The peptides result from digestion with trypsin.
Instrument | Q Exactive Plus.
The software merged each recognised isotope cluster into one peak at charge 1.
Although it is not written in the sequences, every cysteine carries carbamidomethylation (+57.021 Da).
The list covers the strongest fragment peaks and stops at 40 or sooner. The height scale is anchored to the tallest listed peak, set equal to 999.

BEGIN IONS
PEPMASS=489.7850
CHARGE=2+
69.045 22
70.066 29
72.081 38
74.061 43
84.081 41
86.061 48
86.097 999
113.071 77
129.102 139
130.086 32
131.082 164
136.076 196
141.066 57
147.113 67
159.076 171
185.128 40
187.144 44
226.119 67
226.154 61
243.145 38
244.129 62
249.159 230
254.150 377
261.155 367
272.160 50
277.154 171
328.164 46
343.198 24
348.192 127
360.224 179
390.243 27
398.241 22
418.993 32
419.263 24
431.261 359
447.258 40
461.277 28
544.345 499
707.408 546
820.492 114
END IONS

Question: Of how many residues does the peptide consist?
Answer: Residues: 9.

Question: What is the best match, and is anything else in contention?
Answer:
* GTLYLAVNK | 99%

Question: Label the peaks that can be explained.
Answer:
72.08 → imm(V)
74.06 → imm(T)
84.08 → imm(K-NH3)
86.10 → imm(L/I)
129.10 → y1-H2O+
130.09 → y1-NH3+
131.08 → a2+
136.08 → imm(Y)
141.07 → b2-H2O+
147.11 → y1+
159.08 → b2+
185.13 → internal LA
243.15 → y2-H2O+
244.13 → y2-NH3+
249.16 → internal LY-CO
254.15 → b3-H2O+
261.16 → y2+
272.16 → b3+
277.15 → internal LY
343.20 → y3-NH3+
348.19 → internal YLA
360.22 → y3+
398.24 → internal LAVN
431.26 → y4+
447.26 → internal YLAV
461.28 → y8++
544.35 → y5+
707.41 → y6+
820.49 → y7+

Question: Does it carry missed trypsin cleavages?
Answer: There are none.